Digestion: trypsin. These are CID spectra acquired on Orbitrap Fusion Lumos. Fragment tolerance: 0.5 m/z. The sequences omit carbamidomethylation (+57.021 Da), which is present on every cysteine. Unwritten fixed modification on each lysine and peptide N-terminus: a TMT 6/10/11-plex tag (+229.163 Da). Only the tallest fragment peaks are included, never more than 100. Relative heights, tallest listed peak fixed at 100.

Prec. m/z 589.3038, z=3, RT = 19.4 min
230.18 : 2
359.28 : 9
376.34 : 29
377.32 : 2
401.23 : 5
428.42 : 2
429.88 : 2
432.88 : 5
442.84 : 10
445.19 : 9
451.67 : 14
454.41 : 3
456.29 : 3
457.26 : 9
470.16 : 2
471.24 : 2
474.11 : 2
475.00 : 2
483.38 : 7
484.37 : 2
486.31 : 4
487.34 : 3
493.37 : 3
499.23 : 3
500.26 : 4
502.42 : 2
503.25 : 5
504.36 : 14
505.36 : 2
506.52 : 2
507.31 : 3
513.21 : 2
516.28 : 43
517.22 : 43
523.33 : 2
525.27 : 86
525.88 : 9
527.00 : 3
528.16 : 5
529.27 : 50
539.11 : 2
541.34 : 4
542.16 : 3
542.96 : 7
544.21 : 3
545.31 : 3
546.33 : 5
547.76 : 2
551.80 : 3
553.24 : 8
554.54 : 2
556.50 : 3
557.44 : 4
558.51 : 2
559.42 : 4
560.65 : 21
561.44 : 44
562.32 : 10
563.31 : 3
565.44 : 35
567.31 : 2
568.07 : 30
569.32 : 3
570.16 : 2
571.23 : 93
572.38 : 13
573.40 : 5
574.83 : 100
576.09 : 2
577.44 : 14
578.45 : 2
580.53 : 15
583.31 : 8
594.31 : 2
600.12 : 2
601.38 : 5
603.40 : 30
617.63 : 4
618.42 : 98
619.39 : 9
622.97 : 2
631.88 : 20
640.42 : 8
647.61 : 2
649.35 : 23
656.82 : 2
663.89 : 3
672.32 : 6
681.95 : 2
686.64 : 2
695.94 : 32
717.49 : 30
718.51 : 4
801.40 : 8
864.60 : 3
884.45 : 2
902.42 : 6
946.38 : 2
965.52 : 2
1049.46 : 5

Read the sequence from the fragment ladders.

Since the precursor at m/z 589.3038 has charge 3+, its neutral mass is 1764.890 Da.

y ladder as read from the C-terminus, with water plus a proton (19.018) as the base:
y1 376.34: +357.32 = K(+229.16)
y2 504.36: +128.02 = Q
y3 561.44: +57.08 = G
y4 618.42: +56.98 = G
y5 717.49: +99.07 = V
y6 864.60: +147.11 = a mass that would fit F, or M(+15.99)
y7 965.52: +100.92 = T
Subtract the last y ion from the whole peptide (MH+): 800.38 = residues left unassigned

Reading from the N-terminal end, the b series starts at a proton (1.007):
b2 454.41: +453.40 = possibly H + S, after taking off the terminal +229.16
b3 541.34: +86.93 = S
b4 672.32: +130.98 = M
b5 801.40: +129.08 = E
b6 902.42: +101.02 = T
b7 1049.46: +147.04 = a mass that would fit F, or M(+15.99)

Putting the steps together: <453.40>SMET<147.04>VGGQK. This is not a full sequence.

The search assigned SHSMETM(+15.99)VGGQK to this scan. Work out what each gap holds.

Gap 453.40 -> (+229.16)-SH (453.254)
Gap 147.04 -> M(+15.99) (147.035)
The peptide's calculated mass is 1764.890 Da.

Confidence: 0.99
Fragment matches:
m/z 359.28: y1-17 or y5^2
m/z 376.34: y1
m/z 377.32: y1 13C
m/z 432.88: y6^2
m/z 442.84: b6-18^2
m/z 451.67: b6^2
m/z 454.41: b2
m/z 483.38: y7^2
m/z 504.36: y2
m/z 505.36: y2 13C
m/z 516.28: b7-18^2
m/z 525.27: b7^2
m/z 541.34: b3
m/z 561.44: y3
m/z 562.32: y3 13C
m/z 574.83: b8^2
m/z 583.31: parent-18^3
m/z 601.38: y4-17
m/z 603.40: b9^2
m/z 618.42: y4
m/z 619.39: y4 13C
m/z 631.88: b10^2
m/z 656.82: y10^2
m/z 672.32: b4
m/z 695.94: b11^2
m/z 717.49: y5
m/z 718.51: y5 13C
m/z 801.40: b5
m/z 864.60: y6
m/z 902.42: b6
m/z 965.52: y7
m/z 1049.46: b7